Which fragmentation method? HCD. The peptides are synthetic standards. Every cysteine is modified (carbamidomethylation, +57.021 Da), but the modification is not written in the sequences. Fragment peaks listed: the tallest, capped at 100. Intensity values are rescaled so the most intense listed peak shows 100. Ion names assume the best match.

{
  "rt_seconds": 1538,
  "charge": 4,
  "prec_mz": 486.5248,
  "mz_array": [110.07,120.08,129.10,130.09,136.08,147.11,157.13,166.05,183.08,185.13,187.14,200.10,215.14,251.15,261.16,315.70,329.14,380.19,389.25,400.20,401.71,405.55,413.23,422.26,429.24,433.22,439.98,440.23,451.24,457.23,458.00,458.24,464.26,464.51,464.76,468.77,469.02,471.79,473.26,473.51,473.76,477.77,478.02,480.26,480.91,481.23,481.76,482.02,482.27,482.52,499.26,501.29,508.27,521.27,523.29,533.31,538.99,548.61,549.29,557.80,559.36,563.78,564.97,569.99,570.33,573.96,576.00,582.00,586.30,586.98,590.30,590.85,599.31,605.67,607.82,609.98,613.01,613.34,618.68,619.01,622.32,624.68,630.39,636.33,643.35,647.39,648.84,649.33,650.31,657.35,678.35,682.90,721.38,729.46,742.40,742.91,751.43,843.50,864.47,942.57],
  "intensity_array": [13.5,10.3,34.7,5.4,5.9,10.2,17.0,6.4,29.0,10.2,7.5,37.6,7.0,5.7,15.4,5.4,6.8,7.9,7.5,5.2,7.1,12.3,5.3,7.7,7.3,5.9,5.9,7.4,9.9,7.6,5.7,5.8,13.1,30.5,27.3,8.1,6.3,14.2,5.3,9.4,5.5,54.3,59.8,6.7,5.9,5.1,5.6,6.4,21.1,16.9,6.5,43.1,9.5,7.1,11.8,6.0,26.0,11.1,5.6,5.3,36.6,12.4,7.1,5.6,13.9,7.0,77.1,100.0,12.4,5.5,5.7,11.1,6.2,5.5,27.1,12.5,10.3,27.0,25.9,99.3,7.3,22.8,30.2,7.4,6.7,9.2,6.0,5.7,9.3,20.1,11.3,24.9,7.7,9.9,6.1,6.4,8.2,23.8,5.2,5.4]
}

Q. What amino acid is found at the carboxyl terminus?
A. K, that is, lysine.

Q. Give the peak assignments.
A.
  147.11 y1 +K
  261.16 y2 +N
  389.25 y3 +K
  559.36 y5 +GL
  630.39 y6 +A
  315.70 y6++
  729.46 y7 +V
  843.50 y8 +N
  422.26 y8++
  942.57 y9 +V
  471.79 y9++
  590.85 y11++ +TH
  647.39 y12++ +L
  682.90 y13++ +A
  751.43 y14++ +H
  501.29 y14+++
  538.99 y15+++ +L
  582.00 y16+++ +E
  624.68 y17+++ +Q
  468.77 y17++++
  200.10 b2 +AQ
  329.14 b3 +E
  607.82 b11++
  405.55 b11+++
  657.35 b12++ +V
  721.38 b14++ +AG
  129.10 y1-H2O
  130.09 y1-NH3
  183.08 b2-NH3
  648.84 b12-NH3++
  482.02 precursor-H2O++++
  482.27 precursor-NH3++++
  157.13 int. AL-CO
  185.13 int. AL
  187.14 int. LT-CO
  215.14 int. LT
  251.15 int. LH
  380.19 int. ELH
  110.07 Imm-H
  469.02 y17++++ 13C
  482.52 precursor-NH3++++ 13C

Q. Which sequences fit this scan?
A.
* AQELHALTHVNVAGLKNK (secure, 99%)